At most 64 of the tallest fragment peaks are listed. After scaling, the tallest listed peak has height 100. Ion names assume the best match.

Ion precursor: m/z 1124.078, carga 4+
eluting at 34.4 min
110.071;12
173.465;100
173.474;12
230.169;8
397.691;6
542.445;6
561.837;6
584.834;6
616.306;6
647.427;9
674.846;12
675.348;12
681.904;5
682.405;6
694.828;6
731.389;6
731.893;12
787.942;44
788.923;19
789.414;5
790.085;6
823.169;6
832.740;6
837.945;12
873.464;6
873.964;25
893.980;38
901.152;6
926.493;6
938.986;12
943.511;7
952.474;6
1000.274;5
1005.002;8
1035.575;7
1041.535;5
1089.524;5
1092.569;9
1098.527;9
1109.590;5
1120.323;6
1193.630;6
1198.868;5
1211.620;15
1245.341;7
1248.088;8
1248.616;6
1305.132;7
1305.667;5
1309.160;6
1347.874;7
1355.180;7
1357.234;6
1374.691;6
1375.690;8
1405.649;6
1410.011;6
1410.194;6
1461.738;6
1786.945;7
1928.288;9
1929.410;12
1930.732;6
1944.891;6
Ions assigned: 647.427: y(4)+, 681.904: y(8)++, 787.942: y(10)++, 1786.945: y(12)+, 893.980: y(12)++, 943.511: y(13)++, 1035.575: y(15)++, 1309.160: y(20)++, 1374.691: y(21)++, 1410.194: y(22)++, 1098.527: b(7)+, 1211.620: b(8)+, 674.846: b(9)++, 731.389: b(10)++, 837.945: b(12)++, 873.464: b(13)++, 938.986: b(14)++, 1248.088: b(20)++, 1193.630: b(8)-H2O+, 1089.524: b(17)-H2O++, 110.071: imm H, 230.169: intact tag, 675.348: b(9)++ 13C, 682.405: y(8)++ 13C
Top candidate: [+229.1629]-SPFFQDFIHLNVAMMTSNNALVPDPDK[+229.1629]QDDLASK[+229.1629]
Conf.: very likely, 90%
Alternative assignments: none close
Chemical formula: C192[13C]12H317N46[15N]3O60S2; Share of listed intensity explained: 40%; Bond coverage: 14 of 33; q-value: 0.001; From protein: Dolichyl-phosphate-mannose--protein mannosyltransferase (CTHT_0008630, G0S039); Protein positions: 537-570; Protein's organism: Chaetomium thermophilum; Neutral mass: 4492.283 Da; Residues whose order the peaks leave open: S1-F7, N11-V12, M15-N19, P23-D24, P25-D26, K27-D30, L31-K34

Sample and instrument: Taxon: Thermochaetoides thermophila. The sample: strain: CGMCC 3.17990; material: mycelium; medium: CCM medium; time: 3 days growth; temperature: 30, 50 and 55 °C mixed in one TMT set; fraction: 12. Digestion of the proteins employed trypsin. Instrument used: Q Exactive Plus. Fragmentation used: HCD.